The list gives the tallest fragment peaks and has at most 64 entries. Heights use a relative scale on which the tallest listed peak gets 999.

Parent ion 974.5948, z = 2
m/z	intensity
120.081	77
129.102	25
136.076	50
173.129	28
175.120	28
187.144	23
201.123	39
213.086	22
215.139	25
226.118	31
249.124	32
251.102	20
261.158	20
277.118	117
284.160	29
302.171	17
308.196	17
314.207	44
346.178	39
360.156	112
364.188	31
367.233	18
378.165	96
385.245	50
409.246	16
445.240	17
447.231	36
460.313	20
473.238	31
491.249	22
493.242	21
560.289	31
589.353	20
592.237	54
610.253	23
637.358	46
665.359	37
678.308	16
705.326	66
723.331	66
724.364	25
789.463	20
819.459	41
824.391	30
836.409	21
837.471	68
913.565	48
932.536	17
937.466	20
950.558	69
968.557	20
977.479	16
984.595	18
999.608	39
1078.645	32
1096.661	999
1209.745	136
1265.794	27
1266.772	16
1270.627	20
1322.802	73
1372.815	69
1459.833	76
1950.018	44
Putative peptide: SLLALQGPLAAPTLQLLTK, very likely, 90%
Elemental formula: C90H158N22O25
Monoisotopic mass: 1947.1768 Da
Error: -0.9 ppm
Matched intensity: 11%
Backbone bonds with an ion: 7 of 18
Measured neutral mass: 1947.175 Da
Residues whose order the peaks leave open: S1-L2, L5-Q6, P8-A10, P12-K19
Assigned peaks: 1322.802 (y13), 385.245 (b4), 913.565 (y8), 314.207 (b3), 201.123 (b2), 173.129 (a2), 1265.794 (y12), 129.102 (y1-H2O), 984.595 (y9), 367.233 (b4-H2O)

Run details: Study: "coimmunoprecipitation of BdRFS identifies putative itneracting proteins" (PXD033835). Species sampled: Brachypodium distachyon. Sample conditions: material: leaf; health: healthy; extract: co-immunoprecipitation eluate, in-gel trypsin digest. The proteins had been digested by trypsin. The spectra were recorded on Q Exactive HF. Where isotope peaks gave a fragment's charge, it was converted to its singly charged m/z.